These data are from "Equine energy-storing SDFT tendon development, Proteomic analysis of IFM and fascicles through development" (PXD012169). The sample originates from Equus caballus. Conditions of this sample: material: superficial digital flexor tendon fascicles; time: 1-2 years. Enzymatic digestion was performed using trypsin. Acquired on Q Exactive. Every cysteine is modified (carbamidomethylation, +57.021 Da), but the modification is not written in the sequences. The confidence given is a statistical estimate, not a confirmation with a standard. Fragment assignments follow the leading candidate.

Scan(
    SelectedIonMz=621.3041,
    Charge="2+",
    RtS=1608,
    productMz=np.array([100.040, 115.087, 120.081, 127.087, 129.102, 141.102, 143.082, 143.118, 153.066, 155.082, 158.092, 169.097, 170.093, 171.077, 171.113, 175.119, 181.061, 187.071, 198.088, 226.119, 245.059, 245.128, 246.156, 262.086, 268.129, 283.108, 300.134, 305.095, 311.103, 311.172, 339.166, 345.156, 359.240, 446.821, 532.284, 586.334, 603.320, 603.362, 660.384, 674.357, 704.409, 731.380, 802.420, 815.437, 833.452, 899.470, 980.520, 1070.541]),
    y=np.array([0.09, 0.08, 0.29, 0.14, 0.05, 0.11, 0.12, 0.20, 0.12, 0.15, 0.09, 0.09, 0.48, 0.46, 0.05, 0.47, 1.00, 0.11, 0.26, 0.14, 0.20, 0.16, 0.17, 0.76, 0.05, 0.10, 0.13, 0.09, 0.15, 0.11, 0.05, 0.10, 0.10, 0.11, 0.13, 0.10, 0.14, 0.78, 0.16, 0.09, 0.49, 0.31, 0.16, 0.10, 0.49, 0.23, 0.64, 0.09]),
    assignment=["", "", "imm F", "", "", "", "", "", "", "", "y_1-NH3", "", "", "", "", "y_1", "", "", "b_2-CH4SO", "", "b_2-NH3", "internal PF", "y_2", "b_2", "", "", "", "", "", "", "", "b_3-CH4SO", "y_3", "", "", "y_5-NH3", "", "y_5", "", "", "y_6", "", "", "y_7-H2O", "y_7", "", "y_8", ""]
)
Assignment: NM(ox)FETPFLAR
Certainty: firm
Modifications: oxidation on M2; Monoisotopic mass: 1240.5910 Da; Precursor error: +2.1 ppm; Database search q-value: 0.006; Precursor neutral mass: 1240.594 Da